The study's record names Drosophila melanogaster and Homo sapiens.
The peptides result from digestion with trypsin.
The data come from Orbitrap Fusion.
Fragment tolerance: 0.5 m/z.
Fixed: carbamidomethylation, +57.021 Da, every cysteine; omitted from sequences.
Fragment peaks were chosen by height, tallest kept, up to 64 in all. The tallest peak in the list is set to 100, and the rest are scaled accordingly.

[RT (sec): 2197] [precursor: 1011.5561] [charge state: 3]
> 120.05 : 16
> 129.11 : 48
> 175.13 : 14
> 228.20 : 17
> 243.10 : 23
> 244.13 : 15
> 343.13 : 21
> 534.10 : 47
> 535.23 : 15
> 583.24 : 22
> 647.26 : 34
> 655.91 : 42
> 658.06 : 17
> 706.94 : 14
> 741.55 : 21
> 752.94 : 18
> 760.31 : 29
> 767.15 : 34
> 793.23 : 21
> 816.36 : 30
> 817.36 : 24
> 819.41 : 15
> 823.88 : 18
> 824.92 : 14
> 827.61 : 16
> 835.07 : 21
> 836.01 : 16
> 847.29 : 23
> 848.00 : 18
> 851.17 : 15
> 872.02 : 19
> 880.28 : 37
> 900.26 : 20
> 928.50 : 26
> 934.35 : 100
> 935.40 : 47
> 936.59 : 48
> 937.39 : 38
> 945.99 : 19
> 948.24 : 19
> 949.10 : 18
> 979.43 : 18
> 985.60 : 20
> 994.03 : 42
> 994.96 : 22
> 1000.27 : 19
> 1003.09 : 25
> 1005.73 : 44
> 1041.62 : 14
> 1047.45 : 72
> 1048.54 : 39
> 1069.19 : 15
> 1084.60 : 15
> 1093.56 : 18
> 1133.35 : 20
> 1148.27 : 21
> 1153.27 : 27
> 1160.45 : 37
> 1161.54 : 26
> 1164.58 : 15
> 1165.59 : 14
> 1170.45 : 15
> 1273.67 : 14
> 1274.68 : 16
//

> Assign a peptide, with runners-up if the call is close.
VKDFCANLDKVNQVQIILSSILPYVR - 99%

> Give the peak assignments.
[(120.05, "imm. F"), (343.13, "b3"), (534.10, "y4"), (535.23, "y4 M+1"), (647.26, "y5"), (760.31, "y6"), (767.15, "b13(2+)"), (816.36, "b14(2+)"), (835.07, "b7"), (847.29, "y7"), (872.02, "y15(2+)"), (880.28, "b15(2+)"), (934.35, "y8"), (935.40, "y8 M+1"), (936.59, "b16(2+)"), (948.24, "b8"), (985.60, "y17(2+)"), (1005.73, "p-H2O(3+)"), (1047.45, "y9"), (1048.54, "y9 M+1"), (1084.60, "b19-H2O(2+)"), (1093.56, "b19(2+)"), (1160.45, "y10"), (1161.54, "y10 M+1"), (1273.67, "y11")]